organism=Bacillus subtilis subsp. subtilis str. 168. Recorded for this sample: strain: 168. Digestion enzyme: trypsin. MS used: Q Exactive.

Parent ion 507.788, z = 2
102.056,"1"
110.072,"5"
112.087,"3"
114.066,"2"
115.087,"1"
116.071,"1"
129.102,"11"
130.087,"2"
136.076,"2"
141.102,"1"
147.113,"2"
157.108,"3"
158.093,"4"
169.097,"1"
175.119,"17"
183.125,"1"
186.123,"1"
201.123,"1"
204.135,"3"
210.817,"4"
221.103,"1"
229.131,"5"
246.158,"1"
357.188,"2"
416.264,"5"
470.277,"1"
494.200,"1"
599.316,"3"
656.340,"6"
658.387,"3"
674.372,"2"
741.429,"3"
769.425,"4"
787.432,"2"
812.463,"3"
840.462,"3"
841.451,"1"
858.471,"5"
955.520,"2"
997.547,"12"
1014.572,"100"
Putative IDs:
#1 RAELEGIAR | secure
Mods: none; Theoretical neutral mass: 1013.5618 Da; Share of listed intensity explained: 75%; Bonds covered: 8 of 8; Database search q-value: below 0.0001; Observed mass: 1013.561 Da; Order taken from the database: none
Peak labels:
102.056,"1" (imm E)
110.072,"5" (?)
112.087,"3" (imm R-NH3)
114.066,"2" (?)
115.087,"1" (?)
116.071,"1" (?)
129.102,"11" (?)
130.087,"2" (?)
136.076,"2" (?)
141.102,"1" (?)
147.113,"2" (?)
157.108,"3" (y1-H2O)
158.093,"4" (y1-NH3)
169.097,"1" (?)
175.119,"17" (y1)
183.125,"1" (?)
186.123,"1" (?)
201.123,"1" (?)
204.135,"3" (?)
210.817,"4" (?)
221.103,"1" (?)
229.131,"5" (y2-NH3)
246.158,"1" (y2)
357.188,"2" (b3)
416.264,"5" (y4)
470.277,"1" (b4)
494.200,"1" (?)
599.316,"3" (b5)
656.340,"6" (b6)
658.387,"3" (y6)
674.372,"2" (?)
741.429,"3" (a7)
769.425,"4" (b7)
787.432,"2" (y7)
812.463,"3" (a8)
840.462,"3" (b8)
841.451,"1" (y8-NH3)
858.471,"5" (y8)
955.520,"2" (?)
997.547,"12" (?)
1014.572,"100" (prec)